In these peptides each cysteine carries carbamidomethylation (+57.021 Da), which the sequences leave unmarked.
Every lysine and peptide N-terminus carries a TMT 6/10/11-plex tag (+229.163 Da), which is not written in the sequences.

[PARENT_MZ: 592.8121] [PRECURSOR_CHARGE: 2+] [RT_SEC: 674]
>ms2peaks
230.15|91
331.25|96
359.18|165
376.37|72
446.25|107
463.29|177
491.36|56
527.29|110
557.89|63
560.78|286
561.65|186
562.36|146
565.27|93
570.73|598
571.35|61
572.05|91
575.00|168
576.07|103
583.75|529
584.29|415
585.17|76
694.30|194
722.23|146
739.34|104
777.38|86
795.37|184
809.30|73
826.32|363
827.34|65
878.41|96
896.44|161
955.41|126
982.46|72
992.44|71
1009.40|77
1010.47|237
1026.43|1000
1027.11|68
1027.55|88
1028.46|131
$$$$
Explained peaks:
491.36,y4
739.34,y6 +FT
826.32,y7 +S
359.18,b1 +E
446.25,b2 +S
694.30,b4 +FT
795.37,b5 +T
896.44,b6 +T
1010.47,b7 +N
722.23,y6-NH3
809.30,y7-NH3
777.38,b5-H2O
878.41,b6-H2O
992.44,b7-H2O
331.25,a1
565.27,a3
982.46,a7
583.75,parent-H2O++
827.34,y7 M+1
Peptide: ESFTTTNR
Certainty: near certain
Formula: C47[13C]4H82N13[15N]O18
Theoretical neutral mass: 1183.6036 Da
Precursor error: +5.1 ppm
Share of listed intensity explained: 41%
Cleavages seen: 6 of 7
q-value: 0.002
Protein: Macrodomain Ori protein (maoP, P0ADN4)
Organism: Escherichia coli
Order not fixed by the main ion series: F3-T4

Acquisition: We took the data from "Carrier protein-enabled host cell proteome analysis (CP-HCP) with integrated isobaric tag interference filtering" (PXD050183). The sample is from Escherichia coli. The proteins had been digested by trypsin. Spectra were acquired by CID fragmentation; the instrument was Orbitrap Fusion. MS2 resolution: low (0.5 m/z tolerance).